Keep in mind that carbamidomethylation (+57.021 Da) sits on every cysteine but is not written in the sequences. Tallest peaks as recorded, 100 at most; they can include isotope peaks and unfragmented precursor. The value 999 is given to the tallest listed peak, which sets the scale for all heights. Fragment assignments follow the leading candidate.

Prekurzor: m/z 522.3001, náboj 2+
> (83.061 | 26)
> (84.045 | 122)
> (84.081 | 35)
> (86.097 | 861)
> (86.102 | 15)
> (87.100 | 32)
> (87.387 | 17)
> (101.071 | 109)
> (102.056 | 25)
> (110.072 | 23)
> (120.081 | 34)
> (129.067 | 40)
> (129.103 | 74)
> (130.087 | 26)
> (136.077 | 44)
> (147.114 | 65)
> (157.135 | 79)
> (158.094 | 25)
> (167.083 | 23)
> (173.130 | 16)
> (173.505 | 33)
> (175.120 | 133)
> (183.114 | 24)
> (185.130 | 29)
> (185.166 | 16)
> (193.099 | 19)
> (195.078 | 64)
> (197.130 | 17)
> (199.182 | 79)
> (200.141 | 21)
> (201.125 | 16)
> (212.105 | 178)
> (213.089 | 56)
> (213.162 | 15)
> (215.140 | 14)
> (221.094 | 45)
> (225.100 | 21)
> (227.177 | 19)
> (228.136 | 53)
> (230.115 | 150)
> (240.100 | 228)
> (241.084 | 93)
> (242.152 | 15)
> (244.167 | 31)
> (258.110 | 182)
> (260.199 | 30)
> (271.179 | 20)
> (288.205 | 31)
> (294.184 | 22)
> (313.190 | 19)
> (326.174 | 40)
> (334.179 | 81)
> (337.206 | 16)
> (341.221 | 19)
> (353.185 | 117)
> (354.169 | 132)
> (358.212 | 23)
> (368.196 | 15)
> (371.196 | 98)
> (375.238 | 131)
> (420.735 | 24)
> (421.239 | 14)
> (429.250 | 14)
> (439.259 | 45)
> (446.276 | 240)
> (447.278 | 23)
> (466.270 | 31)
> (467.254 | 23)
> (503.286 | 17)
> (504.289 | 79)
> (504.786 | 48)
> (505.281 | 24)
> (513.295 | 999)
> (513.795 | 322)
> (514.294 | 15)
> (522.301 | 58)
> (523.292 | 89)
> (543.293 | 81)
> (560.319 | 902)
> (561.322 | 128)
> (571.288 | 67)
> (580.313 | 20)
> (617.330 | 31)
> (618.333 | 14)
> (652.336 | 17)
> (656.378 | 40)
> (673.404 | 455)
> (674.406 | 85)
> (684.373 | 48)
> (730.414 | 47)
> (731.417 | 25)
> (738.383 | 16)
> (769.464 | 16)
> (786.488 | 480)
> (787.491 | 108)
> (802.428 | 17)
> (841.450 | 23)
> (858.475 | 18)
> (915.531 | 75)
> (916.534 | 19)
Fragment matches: 175.120 = y1+; 288.205 = y2+; 375.238 = y3+; 446.276 = y4+; 560.319 = y5+; 673.404 = y6+; 337.206 = y6++; 786.488 = y7+; 915.531 = y8+; 258.110 = b2+; 371.196 = b3+; 158.094 = y1-NH3+; 271.179 = y2-NH3+; 358.212 = y3-NH3+; 429.250 = y4-NH3+; 543.293 = y5-NH3+; 656.378 = y6-NH3+; 769.464 = y7-NH3+; 240.100 = b2-H2O+; 241.084 = b2-NH3+; 353.185 = b3-H2O+; 354.169 = b3-NH3+; 466.270 = b4-H2O+; 467.254 = b4-NH3+; 580.313 = b5-H2O+; 652.336 = b6-NH3+; 738.383 = b7-H2O+; 101.071 = a1+; 230.115 = a2+; 513.295 = precursor-H2O++; 522.301 = precursor++; 173.130 = SI-CO internal; 183.114 = SI-H2O internal; 199.182 = LI-CO internal; 200.141 = IN-CO internal; 201.125 = SI internal; 227.177 = LI internal; 228.136 = IN internal; 341.221 = LIN internal; 84.045 = imm. E-H2O; 86.097 = imm. L/I; 102.056 = imm. E; 87.100 = imm. L/I isotope; 447.278 = y4+ isotope; 513.795 = precursor-H2O++ isotope; 514.294 = precursor-H2O++ 2nd isotope; 561.322 = y5+ isotope; 674.406 = y6+ isotope; 787.491 = y7+ isotope; 916.534 = y8+ isotope
Peptide call: QELINASIR, very strong, 99%
Mods: none
Formula: C44H78N14O15
Calculated monoisotopic mass: 1042.5771 Da
Matched intensity: 79%
Backbone bonds with an ion: 8 of 8
Organism: Saccharomyces cerevisiae
Observed mass: 1042.586 Da
Residues the ladder does not order: none

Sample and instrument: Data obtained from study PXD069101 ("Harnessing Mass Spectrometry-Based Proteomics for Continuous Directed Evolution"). The sample material stems from Saccharomyces cerevisiae. Recorded for this sample: method: nano C18 LC, Orbitrap Fusion DDA, label-free. The protease used was trypsin. Acquired with HCD fragmentation.